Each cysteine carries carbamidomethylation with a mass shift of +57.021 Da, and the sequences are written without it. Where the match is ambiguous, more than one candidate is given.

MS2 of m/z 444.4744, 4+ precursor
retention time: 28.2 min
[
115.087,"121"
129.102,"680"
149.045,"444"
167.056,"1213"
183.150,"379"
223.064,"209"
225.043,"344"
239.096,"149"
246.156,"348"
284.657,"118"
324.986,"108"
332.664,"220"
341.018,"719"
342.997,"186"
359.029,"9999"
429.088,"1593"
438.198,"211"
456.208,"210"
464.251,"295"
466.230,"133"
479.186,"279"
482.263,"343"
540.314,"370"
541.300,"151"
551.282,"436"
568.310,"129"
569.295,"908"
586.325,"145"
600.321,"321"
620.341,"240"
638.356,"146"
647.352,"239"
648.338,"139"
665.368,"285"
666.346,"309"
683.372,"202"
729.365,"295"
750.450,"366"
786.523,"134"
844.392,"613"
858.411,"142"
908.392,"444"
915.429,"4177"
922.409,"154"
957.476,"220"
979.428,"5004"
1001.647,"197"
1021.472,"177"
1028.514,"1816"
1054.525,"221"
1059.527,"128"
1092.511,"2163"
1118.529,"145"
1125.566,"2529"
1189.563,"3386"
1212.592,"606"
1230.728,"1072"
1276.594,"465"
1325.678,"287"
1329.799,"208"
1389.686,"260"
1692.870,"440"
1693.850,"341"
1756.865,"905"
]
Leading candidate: QEKLSPLGEEM[+15.9949]RDRA
Match probability: 99%
Other contenders: none
Mass error: +0.3 ppm; Bonds covered: 8 of 14; From protein: Apolipoprotein A-I (APOA1, P02647); Location: 162-176; Order taken from the database: Q1-K3, M11-D13, R14-A15
Ions assigned:
[
115.087,"121" [unassigned]
129.102,"680" [unassigned]
149.045,"444" [unassigned]
167.056,"1213" [unassigned]
183.150,"379" [unassigned]
223.064,"209" [unassigned]
225.043,"344" [unassigned]
239.096,"149" [unassigned]
246.156,"348" [y2+]
284.657,"118" [b5-H2O++]
324.986,"108" [unassigned]
332.664,"220" [y5++]
341.018,"719" [unassigned]
342.997,"186" [unassigned]
359.029,"9999" [unassigned]
429.088,"1593" [unassigned]
438.198,"211" [unassigned]
456.208,"210" [unassigned]
464.251,"295" [unassigned]
466.230,"133" [unassigned]
479.186,"279" [unassigned]
482.263,"343" [b4-NH3+]
540.314,"370" [unassigned]
541.300,"151" [unassigned]
551.282,"436" [unassigned]
568.310,"129" [b5-H2O+]
569.295,"908" [b5-NH3+]
586.325,"145" [b5+]
600.321,"321" [y5-CH4SO+]
620.341,"240" [unassigned]
638.356,"146" [unassigned]
647.352,"239" [unassigned]
648.338,"139" [unassigned]
665.368,"285" [b6-H2O+]
666.346,"309" [b6-NH3+]
683.372,"202" [b6+]
729.365,"295" [y6-CH4SO+]
750.450,"366" [unassigned]
786.523,"134" [unassigned]
844.392,"613" [unassigned]
858.411,"142" [y7-CH4SO+]
908.392,"444" [unassigned]
915.429,"4177" [y8-CH4SO+]
922.409,"154" [y7+]
957.476,"220" [unassigned]
979.428,"5004" [y8+]
1001.647,"197" [unassigned]
1021.472,"177" [unassigned]
1028.514,"1816" [y9-CH4SO+]
1054.525,"221" [unassigned]
1059.527,"128" [unassigned]
1092.511,"2163" [y9+]
1118.529,"145" [unassigned]
1125.566,"2529" [y10-CH4SO+]
1189.563,"3386" [y10+]
1212.592,"606" [y11-CH4SO+]
1230.728,"1072" [unassigned]
1276.594,"465" [y11+]
1325.678,"287" [y12-CH4SO+]
1329.799,"208" [unassigned]
1389.686,"260" [y12+]
1692.870,"440" [unassigned]
1693.850,"341" [unassigned]
1756.865,"905" [unassigned]
]

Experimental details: Species of origin: Homo sapiens. Serum extracted with two acetonitrile-based methods (low molecular weight proteomics with trypsin digestion; endogenous peptidomics); untargeted LC-MS/MS on Q Exactive, label free, analysed with PEAKS. Sample details: material: serum. Measurement was carried out with no protease digestion. Measured on Q Exactive.